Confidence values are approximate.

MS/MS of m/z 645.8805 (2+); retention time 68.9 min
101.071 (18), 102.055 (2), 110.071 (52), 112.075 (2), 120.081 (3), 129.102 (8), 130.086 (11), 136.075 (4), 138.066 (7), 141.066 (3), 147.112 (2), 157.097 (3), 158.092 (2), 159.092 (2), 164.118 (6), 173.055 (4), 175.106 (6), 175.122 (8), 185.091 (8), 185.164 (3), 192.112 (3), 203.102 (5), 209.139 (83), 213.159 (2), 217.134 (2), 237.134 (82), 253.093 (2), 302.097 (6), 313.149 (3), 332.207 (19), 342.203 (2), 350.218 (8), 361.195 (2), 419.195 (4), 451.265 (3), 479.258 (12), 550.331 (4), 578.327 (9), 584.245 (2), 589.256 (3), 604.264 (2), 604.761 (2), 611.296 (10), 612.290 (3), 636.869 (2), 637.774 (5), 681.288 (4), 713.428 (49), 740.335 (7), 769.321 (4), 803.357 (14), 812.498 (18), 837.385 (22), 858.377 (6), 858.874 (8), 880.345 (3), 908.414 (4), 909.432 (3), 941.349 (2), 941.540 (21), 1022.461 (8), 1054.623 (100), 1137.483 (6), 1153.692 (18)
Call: HVLEVPVTAGIR [99%]
Modifications: none | Molecular formula: C58H99N17O16 | Mass error: +0.7 ppm | Intensity explained: 67% | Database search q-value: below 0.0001 | Measured neutral mass: 1289.746 Da | Residues whose order the peaks leave open: P6-R12
Ions assigned: imm. E 102.055, imm. H 110.071, y_1-17 158.092, int(VL-28) 185.164, a_2 209.139, int(VL) 213.159, b_2 237.134, b_3-18 332.207, int(VLE) 342.203, b_3 350.218, a_4 451.265, b_4 479.258, a_5 550.331, b_5 578.327, precursor-18^2 636.869, y_7 713.428, y_8 812.498, y_9 941.540, y_10 1054.623, y_11 1153.692
Another precursor seems to contribute: TTQPFSHDNAPESYWR (3+), giving b_2 203.102, y_2 361.195, y_4 611.296, y_5 740.335, y_6 837.385, y_8 1022.461

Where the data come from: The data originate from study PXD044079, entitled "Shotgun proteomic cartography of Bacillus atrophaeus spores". The sample was prepared from Bacillus atrophaeus ATCC 9372. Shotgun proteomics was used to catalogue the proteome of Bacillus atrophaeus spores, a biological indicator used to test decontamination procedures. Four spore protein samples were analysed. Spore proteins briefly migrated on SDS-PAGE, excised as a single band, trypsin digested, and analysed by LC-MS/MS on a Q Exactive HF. Recorded for this sample: strain: ATCC 9372; material: spores; extract: SDS-PAGE single band, trypsin digest. Digestion was done with trypsin. For these measurements the instrument was Q Exactive HF.